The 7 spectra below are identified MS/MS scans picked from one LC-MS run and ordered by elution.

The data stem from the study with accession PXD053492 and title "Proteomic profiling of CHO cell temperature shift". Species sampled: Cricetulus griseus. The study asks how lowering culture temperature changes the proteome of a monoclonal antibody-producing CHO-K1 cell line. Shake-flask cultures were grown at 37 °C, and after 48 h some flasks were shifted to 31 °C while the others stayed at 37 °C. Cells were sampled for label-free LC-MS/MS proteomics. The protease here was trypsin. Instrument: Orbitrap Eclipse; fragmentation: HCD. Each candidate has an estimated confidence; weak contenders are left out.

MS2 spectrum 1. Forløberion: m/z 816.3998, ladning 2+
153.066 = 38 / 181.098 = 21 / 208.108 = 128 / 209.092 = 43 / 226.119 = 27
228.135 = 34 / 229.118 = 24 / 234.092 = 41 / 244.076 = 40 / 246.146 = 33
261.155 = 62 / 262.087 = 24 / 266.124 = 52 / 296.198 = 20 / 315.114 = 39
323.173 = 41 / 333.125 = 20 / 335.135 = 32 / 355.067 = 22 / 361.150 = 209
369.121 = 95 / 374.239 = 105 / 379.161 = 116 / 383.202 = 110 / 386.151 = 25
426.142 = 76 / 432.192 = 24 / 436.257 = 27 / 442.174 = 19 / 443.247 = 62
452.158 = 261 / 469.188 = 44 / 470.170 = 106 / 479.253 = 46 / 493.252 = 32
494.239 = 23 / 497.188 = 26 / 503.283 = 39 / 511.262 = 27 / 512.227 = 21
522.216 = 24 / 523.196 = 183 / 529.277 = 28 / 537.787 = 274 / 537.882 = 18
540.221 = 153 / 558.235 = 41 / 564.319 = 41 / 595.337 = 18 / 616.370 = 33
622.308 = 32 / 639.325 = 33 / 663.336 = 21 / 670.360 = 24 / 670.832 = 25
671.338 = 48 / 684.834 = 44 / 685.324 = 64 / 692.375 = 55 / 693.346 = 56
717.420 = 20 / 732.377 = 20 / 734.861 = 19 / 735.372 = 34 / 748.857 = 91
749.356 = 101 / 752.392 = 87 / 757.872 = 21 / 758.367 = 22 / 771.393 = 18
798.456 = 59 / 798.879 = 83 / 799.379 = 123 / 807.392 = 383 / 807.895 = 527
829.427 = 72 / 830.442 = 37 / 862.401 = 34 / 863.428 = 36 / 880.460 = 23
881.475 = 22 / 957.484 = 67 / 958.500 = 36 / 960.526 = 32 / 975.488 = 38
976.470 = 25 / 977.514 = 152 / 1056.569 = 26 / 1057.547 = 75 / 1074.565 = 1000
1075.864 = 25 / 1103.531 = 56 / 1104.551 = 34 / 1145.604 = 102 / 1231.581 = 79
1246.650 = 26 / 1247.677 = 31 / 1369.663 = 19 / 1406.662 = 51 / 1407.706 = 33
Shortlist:
#1 QPC(+57.02)TAPPQLQQHQV [near certain, 99%]
Peak annotations: 246.15 y_2; 383.20 y_3; 511.26 y_4; 639.33 y_5; 752.39 y_6; 880.46 y_7; 977.51 y_8; 1074.57 y_9; 537.79 y_9^2+; 1145.60 y_10; 1246.65 y_11; 1406.66 y_12; 226.12 b_2; 386.15 b_3; 558.24 b_5; 757.87 b_13^2+; 228.14 y_2-18; 229.12 y_2-17; 493.25 y_4-18; 494.24 y_4-17; 735.37 y_6-17; 863.43 y_7-17; 1057.55 y_9-17; 529.28 y_9-17^2+; 208.11 b_2-18; 209.09 b_2-17; 369.12 b_3-17; 469.19 b_4-18; 470.17 b_4-17; 540.22 b_5-18; 862.40 b_8-18; 975.49 b_9-18; 976.47 b_9-17; 1103.53 b_10-18; 1231.58 b_11-18; 684.83 b_12-18^2+; 685.32 b_12-17^2+; 748.86 b_13-18^2+; 749.36 b_13-17^2+; 807.39 precursor-18^2+; 807.90 precursor-17^2+; 234.09 int C(+57.02)T-28; 244.08 int C(+57.02)T-18; 262.09 int C(+57.02)T; 266.12 int QH; 323.17 int PPQ; 436.26 int PPQL; 692.38 int PPQLQQ; 732.38 int PQLQQH; 758.37 b_13^2+ isotope

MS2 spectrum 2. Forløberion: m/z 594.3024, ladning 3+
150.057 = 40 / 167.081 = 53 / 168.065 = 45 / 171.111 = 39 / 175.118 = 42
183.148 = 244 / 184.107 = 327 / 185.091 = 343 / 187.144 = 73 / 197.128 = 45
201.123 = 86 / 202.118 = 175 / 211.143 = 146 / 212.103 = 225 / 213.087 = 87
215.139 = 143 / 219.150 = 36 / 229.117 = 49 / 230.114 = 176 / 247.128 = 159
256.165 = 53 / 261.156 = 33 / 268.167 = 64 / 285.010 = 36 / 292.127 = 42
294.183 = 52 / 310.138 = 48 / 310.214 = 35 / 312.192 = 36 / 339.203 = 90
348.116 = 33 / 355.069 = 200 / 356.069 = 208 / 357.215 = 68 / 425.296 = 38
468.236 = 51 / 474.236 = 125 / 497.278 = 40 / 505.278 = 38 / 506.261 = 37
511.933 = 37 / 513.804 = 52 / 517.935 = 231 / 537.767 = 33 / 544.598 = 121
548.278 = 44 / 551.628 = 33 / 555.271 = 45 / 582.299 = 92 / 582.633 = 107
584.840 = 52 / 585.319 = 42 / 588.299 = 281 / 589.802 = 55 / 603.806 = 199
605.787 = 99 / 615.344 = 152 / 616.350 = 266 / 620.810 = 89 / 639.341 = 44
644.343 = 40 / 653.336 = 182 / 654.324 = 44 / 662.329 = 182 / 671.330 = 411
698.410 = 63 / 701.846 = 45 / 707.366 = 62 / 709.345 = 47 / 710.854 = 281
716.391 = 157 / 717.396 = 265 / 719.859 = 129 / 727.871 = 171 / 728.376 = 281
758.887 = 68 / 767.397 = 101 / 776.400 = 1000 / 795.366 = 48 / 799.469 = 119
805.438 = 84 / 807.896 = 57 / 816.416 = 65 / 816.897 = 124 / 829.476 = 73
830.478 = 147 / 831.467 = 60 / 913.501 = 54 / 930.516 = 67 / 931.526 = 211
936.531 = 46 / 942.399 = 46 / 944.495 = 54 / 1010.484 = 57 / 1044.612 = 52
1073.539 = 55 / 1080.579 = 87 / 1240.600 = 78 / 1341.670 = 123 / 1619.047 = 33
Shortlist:
#1 QTPLTC(+57.02)SGHTRPVVDL [near certain, 99%]
Protein match: Serine-threonine kinase receptor-associated protein (Strap, A0A8C2LHH8)
Location: 5-20
Peak annotations: 247.13 y_2; 698.41 y_6; 799.47 y_7; 936.53 y_8; 497.28 y_9^2+; 1080.58 y_10; 1240.60 y_11; 620.81 y_11^2+; 1341.67 y_12; 671.33 y_12^2+; 727.87 y_13^2+; 776.40 y_14^2+; 517.94 y_14^3+; 230.11 b_2; 229.12 y_2-18; 662.33 y_12-18^2+; 767.40 y_14-18^2+; 212.10 b_2-18; 213.09 b_2-17; 310.14 b_3-17; 709.35 b_13-18^2+; 758.89 b_14-18^2+; 816.90 b_15-17^2+; 202.12 a_2; 588.30 precursor-18^3+; 294.18 int TPL-18; 312.19 int TPL; 728.38 y_13^2+ isotope

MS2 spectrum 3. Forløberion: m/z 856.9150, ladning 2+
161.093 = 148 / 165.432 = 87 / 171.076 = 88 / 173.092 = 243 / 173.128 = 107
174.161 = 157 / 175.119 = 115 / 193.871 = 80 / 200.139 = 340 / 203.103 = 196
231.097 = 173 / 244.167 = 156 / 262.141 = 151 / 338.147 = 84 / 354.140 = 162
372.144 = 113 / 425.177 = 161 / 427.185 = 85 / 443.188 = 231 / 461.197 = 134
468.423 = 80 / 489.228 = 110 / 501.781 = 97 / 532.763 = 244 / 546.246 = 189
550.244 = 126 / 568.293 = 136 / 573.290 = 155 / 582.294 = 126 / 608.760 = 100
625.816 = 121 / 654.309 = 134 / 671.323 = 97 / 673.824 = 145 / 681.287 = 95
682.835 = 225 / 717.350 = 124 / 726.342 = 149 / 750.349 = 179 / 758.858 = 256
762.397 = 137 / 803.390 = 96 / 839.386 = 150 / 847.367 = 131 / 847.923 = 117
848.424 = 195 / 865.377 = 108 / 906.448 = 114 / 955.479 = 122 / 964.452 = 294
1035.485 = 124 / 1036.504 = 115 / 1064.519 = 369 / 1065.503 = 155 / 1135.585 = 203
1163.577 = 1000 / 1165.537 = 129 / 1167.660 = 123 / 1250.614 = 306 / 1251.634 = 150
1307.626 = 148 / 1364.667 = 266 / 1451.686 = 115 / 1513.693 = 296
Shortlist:
#1 KAPGFGGFGSSAVSGGSTAA [near certain, 99%]
Peak annotations: 161.09 y_2; 262.14 y_3; 550.24 y_7; 1513.69 y_18; 200.14 b_2; 762.40 b_8; 906.45 b_10; 1064.52 b_12; 532.76 b_12^2+; 1163.58 b_13; 582.29 b_13^2+; 1250.61 b_14; 625.82 b_14^2+; 1307.63 b_15; 1364.67 b_16; 682.84 b_16^2+; 1451.69 b_17; 726.34 b_17^2+; 573.29 b_13-18^2+; 673.82 b_16-18^2+; 717.35 b_17-18^2+; 803.39 b_19-18^2+; 1135.59 a_13; 847.92 precursor-18^2+; 173.09 int TA; 848.42 precursor-18^2+ isotope

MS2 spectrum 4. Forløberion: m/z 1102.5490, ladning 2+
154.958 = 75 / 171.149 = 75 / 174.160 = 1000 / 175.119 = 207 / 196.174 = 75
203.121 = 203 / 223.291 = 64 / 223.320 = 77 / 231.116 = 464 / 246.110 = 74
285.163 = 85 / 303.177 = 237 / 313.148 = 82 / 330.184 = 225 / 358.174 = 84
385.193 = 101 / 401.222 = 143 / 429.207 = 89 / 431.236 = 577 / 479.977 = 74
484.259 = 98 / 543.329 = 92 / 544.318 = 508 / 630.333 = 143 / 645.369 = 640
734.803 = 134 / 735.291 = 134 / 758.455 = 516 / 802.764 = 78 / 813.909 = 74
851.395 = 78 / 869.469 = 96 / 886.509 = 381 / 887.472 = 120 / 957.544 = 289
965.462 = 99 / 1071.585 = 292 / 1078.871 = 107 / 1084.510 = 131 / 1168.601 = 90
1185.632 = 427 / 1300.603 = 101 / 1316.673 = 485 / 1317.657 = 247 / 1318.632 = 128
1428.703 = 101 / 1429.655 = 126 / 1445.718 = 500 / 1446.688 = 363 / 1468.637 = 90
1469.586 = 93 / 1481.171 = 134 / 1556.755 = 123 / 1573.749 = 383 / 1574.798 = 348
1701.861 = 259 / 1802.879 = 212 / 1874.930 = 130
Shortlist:
#1 VMVATQQEMNNAQLTLQQR picked at isotope +1 [near certain, 99%]
Protein match: NADH dehydrogenase [ubiquinone] 1 beta subcomplex subunit 7 (Ndufb7, G3HD23)
Location: 38-56
Peak annotations: 175.12 y_1; 303.18 y_2; 431.24 y_3; 544.32 y_4; 645.37 y_5; 758.46 y_6; 886.51 y_7; 957.54 y_8; 1071.59 y_9; 1185.63 y_10; 1316.67 y_11; 1445.72 y_12; 1802.88 y_15; 231.12 b_2; 330.18 b_3; 401.22 b_4; 630.33 b_6; 1168.60 y_10-17; 1556.76 y_13-17; 484.26 b_5-18; 203.12 a_2; 358.17 int TQQ; 429.21 int ATQQ

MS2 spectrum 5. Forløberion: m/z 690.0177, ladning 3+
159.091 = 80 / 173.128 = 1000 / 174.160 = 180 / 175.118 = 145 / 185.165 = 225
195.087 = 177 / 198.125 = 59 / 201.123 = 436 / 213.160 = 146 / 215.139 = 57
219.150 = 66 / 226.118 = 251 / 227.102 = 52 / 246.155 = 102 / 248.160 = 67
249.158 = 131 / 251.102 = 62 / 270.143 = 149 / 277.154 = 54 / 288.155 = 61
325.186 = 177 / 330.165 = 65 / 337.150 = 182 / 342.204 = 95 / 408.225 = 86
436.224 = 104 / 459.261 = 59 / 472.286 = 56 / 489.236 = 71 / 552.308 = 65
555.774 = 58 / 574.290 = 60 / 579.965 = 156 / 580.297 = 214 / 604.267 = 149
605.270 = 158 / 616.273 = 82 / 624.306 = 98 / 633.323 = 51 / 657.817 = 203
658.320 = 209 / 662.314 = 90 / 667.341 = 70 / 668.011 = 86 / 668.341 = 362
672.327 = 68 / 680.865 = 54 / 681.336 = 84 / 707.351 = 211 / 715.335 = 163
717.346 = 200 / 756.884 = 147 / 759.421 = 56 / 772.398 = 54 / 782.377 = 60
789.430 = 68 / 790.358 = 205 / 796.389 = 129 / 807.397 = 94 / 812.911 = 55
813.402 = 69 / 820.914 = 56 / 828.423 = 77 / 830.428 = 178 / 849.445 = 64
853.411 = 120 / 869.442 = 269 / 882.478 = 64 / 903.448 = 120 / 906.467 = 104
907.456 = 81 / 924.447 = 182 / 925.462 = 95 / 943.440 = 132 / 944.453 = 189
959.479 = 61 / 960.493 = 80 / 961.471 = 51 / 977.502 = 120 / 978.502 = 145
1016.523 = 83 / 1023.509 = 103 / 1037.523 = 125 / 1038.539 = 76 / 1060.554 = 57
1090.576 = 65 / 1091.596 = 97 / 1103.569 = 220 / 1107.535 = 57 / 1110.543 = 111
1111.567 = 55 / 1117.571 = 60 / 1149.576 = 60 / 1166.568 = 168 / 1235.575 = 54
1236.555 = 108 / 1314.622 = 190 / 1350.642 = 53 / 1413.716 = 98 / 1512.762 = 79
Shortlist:
#1 SIEPQVVGFSGLADDKNYK picked at isotope +1 [near certain, 99%]
Protein match: BAG family molecular chaperone regulator 5 (Bag5, A0A9J7G020)
Location: 35-53
Peak annotations: 552.31 y_4; 667.34 y_5; 782.38 y_6; 853.41 y_7; 1023.51 y_9; 1110.54 y_10; 555.77 y_10^2+; 1314.62 y_12; 657.82 y_12^2+; 1413.72 y_13; 707.35 y_13^2+; 1512.76 y_14; 756.88 y_14^2+; 820.91 y_15^2+; 869.44 y_16^2+; 579.97 y_16^3+; 201.12 b_2; 330.17 b_3; 925.46 y_17-17^2+; 813.40 b_16-18^2+; 173.13 a_2; 325.19 int PQV; 580.30 y_16^3+ isotope; 658.32 y_12^2+ isotope; 668.34 y_5 isotope

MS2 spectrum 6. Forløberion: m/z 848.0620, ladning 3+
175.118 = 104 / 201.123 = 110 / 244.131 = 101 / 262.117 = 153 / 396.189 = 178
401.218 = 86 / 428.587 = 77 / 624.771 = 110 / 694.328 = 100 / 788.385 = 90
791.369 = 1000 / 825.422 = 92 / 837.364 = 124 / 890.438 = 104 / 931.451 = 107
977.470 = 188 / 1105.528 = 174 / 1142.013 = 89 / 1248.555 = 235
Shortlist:
#1 FNLDEFQEVWQQSVPEGMTTR picked at isotope +1 [very likely, 90%]
Peak annotations: 175.12 y_1; 791.37 y_7; 396.19 y_7^2+; 890.44 y_8; 977.47 y_9; 1105.53 y_10; 262.12 b_2

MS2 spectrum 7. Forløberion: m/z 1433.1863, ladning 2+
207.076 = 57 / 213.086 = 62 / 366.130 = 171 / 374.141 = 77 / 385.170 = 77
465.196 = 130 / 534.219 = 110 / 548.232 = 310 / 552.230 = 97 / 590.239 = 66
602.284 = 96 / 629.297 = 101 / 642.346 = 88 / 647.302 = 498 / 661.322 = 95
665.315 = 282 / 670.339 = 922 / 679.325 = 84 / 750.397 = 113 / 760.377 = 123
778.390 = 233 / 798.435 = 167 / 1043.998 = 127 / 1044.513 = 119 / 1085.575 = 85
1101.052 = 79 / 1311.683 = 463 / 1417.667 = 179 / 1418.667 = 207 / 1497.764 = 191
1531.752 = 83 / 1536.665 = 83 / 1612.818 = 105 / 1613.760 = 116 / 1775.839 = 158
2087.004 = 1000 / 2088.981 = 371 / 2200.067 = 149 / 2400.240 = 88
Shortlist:
#1 SDYVSLLPDVYDWPESSLKPPQISE picked at isotope +1 [very likely, 90%]
Protein match: Malic enzyme (Me2, A0A9J7FCB0)
Location: 642-666
Peak annotations: 670.34 y_6; 798.44 y_7; 1085.58 y_10; 1311.68 y_12; 1497.76 y_13; 1775.84 y_15; 2087.00 y_18; 1044.00 y_18^2+; 2200.07 y_19; 2400.24 y_21; 366.13 b_3; 465.20 b_4; 552.23 b_5; 665.32 b_6; 778.39 b_7; 534.22 b_5-18; 647.30 b_6-18; 760.38 b_7-18; 213.09 int PD; 642.35 int PESSLK